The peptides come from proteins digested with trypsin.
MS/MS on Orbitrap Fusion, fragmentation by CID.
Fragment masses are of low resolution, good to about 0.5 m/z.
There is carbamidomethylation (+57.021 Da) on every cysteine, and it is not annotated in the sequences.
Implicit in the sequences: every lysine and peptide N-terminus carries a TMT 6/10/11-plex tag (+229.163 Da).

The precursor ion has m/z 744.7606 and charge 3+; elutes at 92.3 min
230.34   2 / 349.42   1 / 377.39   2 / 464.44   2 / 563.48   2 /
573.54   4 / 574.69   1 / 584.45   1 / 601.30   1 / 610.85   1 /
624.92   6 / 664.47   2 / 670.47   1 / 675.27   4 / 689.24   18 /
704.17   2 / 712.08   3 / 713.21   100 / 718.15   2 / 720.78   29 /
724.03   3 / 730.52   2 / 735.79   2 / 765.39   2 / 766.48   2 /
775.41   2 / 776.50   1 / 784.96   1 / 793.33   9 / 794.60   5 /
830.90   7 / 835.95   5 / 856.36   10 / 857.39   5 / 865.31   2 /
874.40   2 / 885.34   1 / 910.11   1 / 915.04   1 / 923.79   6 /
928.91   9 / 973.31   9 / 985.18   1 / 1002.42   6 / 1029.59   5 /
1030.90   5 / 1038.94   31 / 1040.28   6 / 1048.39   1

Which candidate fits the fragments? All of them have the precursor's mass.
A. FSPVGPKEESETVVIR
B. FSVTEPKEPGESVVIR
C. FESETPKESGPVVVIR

The answer is FSVTEPKEPGESVVIR, option B.

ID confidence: 99%
Ion assignments: b1 at 377.39, b2 at 464.44, b3 at 563.48, y5 at 573.54, y5 13C at 574.69, b4 at 664.47, b8++ at 689.24, y11++ at 720.78, b5-H2O at 775.41, b5-H2O 13C at 776.50, b5 at 793.33, y8 at 856.36, y8 13C at 857.39, b13++ at 923.79, y15++ at 928.91, b14++ at 973.31, b15++ at 1029.59